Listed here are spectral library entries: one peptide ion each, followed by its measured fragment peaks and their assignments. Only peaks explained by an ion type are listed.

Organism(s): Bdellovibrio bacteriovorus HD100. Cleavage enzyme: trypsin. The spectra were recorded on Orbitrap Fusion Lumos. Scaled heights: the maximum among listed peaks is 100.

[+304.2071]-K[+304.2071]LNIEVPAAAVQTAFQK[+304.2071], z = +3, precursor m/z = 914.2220
653.422(100) <b6^2>
603.888(93) <b5^2>
726.446(32) <y3>
451.320(29) <y1>
808.504(28) <b10^2>
1305.837(27) <b6>
772.985(25) <b9^2>
898.530(23) <y5>
579.378(23) <y2>
797.483(22) <y4>
1206.771(21) <b5>
1026.589(18) <y6>
482.825(17) <b3^2>
1435.821(15) <y11>
311.171(14) <internal PAAA>
539.367(14) <b4^2>
858.038(10) <b11^2>
1009.564(9) <y6-17>
1125.658(8) <y7>
240.134(8) <internal PAA>
410.239(7) <internal PAAAV>
701.949(7) <b7^2>
562.351(7) <y2-17>
964.646(5) <b3>
1196.696(5) <y8>
1077.732(5) <b4>
305.214(4) <cleaved tag>
922.066(4) <b12^2>
850.600(4) <b2>
Probability correct: 99%